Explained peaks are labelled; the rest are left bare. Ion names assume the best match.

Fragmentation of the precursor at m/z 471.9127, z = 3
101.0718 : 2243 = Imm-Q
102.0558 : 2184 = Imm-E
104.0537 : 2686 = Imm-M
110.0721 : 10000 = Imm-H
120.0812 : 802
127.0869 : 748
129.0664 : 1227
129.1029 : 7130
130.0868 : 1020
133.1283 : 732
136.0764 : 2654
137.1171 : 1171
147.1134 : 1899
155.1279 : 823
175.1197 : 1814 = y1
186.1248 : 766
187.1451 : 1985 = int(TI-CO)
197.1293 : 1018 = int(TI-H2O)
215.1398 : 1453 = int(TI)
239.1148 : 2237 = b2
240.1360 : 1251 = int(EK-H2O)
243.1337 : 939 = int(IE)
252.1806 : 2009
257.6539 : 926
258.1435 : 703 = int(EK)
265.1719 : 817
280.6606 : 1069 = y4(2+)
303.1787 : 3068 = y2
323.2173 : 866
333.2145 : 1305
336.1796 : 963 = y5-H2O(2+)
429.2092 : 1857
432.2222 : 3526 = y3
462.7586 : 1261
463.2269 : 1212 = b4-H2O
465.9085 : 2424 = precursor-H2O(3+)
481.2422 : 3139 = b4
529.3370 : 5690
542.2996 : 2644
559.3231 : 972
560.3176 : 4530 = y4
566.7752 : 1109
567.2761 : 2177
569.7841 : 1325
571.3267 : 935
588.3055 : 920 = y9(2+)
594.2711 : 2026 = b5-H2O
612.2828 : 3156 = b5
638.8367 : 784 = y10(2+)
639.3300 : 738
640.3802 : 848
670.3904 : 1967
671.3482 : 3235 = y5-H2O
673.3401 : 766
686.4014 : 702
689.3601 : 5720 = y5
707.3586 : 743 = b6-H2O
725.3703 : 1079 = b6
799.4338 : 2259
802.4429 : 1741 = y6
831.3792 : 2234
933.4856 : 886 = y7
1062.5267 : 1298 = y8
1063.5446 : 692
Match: HTIEMIEKEQR
Certainty: secure, 99%
Other possibilities: none
Modified residues: none; Precursor mass error: +5.7 ppm; Intensity explained: 57%; Bond coverage: 10 of 10; Source protein: PHD finger protein 3 (PHF3, Q92576); Neutral mass: 1412.716 Da; Order not fixed by the main ion series: none

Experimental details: Source species: Homo sapiens. Sample details: extract: whole proteome; method: triplex SILAC (light/medium/heavy), basic reversed-phase fractionation, Q Exactive; silac mix: light DMSO, medium lenalidomide 1 uM, heavy lenalidomide 10 uM; fraction: 13. Protease: trypsin. How were the ions fragmented? By HCD.